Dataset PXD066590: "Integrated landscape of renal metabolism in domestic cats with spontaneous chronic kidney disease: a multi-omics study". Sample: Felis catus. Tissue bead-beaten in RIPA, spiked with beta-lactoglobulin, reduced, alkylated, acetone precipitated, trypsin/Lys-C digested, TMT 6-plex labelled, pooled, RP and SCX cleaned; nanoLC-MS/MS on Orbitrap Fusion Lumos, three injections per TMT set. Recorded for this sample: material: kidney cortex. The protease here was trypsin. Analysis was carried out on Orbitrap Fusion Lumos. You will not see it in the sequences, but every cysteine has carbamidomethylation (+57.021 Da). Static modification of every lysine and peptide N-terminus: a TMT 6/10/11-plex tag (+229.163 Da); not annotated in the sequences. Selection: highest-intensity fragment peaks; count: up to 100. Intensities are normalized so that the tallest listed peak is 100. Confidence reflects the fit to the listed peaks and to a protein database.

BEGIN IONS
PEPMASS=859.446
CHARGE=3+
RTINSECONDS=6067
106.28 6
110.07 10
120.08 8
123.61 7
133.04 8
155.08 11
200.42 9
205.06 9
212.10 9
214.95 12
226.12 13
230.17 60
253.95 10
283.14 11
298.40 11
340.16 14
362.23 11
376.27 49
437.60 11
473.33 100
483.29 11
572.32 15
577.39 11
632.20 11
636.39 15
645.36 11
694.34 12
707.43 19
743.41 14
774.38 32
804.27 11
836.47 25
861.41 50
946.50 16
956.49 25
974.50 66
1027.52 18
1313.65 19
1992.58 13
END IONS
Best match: LNDSDSIPGGAGPAASTEAYPK
Posterior probability: 0.90
Monoisotopic mass: 2575.3172 Da
Share of listed intensity explained: 71%
Bonds covered: 10 of 21
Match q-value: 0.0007
Measured neutral mass: 2575.316 Da
Order not fixed by the main ion series: L1-D3, S4-D5, P8-G12, P13-T17
Labelled peaks: 376.27 -> y(1), 473.33 -> y(2), 636.39 -> y(3), 707.43 -> y(4), 836.47 -> y(5), 572.32 -> b(3), 774.38 -> b(5), 861.41 -> b(6), 974.50 -> b(7), 1313.65 -> b(12), 956.49 -> b(7)-H2O, 946.50 -> a(7), 155.08 -> internal-PG, 212.10 -> internal-PGG, 226.12 -> internal-AGP, 283.14 -> internal-PGGA, 340.16 -> internal-PGGAG, 230.17 -> cleaved tag